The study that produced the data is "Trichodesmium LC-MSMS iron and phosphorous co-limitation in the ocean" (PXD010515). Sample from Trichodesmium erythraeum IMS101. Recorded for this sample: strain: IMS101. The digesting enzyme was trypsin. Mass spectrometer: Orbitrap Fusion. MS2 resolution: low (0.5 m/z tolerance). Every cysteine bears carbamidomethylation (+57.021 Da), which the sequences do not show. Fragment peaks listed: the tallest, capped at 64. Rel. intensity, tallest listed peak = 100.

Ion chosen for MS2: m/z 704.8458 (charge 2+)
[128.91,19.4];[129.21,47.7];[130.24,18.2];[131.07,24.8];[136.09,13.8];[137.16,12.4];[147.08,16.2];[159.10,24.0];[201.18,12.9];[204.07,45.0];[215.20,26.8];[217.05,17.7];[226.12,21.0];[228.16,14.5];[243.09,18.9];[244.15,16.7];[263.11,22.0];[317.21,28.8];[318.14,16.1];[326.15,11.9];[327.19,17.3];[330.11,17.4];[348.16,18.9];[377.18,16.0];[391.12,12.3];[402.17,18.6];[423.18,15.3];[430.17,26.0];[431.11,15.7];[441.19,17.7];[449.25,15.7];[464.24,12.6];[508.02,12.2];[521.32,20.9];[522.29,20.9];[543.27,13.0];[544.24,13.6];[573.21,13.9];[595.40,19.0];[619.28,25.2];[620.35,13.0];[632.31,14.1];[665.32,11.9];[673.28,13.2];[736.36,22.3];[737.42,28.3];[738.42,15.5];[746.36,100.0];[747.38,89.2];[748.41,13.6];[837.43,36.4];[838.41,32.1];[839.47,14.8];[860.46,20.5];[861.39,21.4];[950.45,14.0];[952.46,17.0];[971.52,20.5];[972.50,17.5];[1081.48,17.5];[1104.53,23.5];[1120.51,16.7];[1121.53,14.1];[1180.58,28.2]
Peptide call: SAFDQNPQGFLGK
Assignment confidence: 0.99
Could also be: none
Elemental formula: C63H93N17O20
Precursor error: -0.9 ppm
Matched intensity: 27%
Source protein: Mg-protoporphyrin IX chelatase (Tery_3622, Q10YI2)
Position in protein: 281-293
Organism: Trichodesmium erythraeum
Observed mass: 1407.677 Da
Stretches of unproven order: S1-A2, F3-Q5, P7-Q8
Peak assignments: 129.21: y1-18 | 131.07: a2 | 147.08: y1 | 159.10: b2 | 204.07: y2 | 317.21: y3 | 464.24: y4 | 521.32: y5 | 632.31: y6-17 | 746.36: y7 | 860.46: y8 | 971.52: y9-17